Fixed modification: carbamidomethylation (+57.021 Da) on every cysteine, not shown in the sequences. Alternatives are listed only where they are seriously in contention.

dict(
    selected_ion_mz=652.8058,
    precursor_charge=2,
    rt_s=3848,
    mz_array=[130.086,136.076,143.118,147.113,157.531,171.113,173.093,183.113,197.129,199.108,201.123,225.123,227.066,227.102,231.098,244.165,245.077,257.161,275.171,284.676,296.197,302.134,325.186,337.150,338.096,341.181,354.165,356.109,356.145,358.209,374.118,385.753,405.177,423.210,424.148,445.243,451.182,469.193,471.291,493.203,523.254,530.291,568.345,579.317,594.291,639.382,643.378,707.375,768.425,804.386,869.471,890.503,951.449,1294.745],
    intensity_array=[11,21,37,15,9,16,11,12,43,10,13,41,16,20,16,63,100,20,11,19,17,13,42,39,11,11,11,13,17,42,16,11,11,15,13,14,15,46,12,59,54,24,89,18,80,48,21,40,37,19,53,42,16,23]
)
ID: [Gln->pyro-Glu]-QLEDELATM[Oxidation]QK
Probability correct: 99%
Modifications: cyclisation to pyroglutamate on the N-terminus and oxidation on M9
Elemental formula: C54H89N13O22S
Theoretical neutral mass: 1303.5966 Da
Intensity explained: 33%
Cleavages seen: 8 of 10
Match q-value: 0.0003
Precursor neutral mass: 1303.597 Da
Residues whose order the peaks leave open: Q1-L2, T8-M9
Ion assignments: [(147.113, "y1"), (275.171, "y2"), (523.254, "y4"), (594.291, "y5"), (707.375, "y6"), (951.449, "y8"), (225.123, "b2"), (354.165, "b3"), (469.193, "b4"), (130.086, "y1-NH3"), (257.161, "y2-H2O"), (405.177, "y3-NH3"), (530.291, "y5-CH4SO"), (643.378, "y6-CH4SO"), (451.182, "b4-H2O"), (197.129, "a2"), (356.109, "int. EDE-H2O"), (374.118, "int. EDE")]
Apparently also in the isolation window: VAPEEHPTLLTEAPLNPK (3+, m/z 652.69): b2 171.113, y2 244.165, y3 358.209, y4 471.291, y5 568.345, y6 639.382, y7 768.425, y8 869.471

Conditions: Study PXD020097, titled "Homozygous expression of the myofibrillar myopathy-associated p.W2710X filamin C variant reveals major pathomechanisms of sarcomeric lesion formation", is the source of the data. Species: Mus musculus. Experimental condition: material: soleus muscle fiber sarcoplasm, laser-microdissected; extract: tryptic digest. The digest was prepared with trypsin. Instrument | Q Exactive.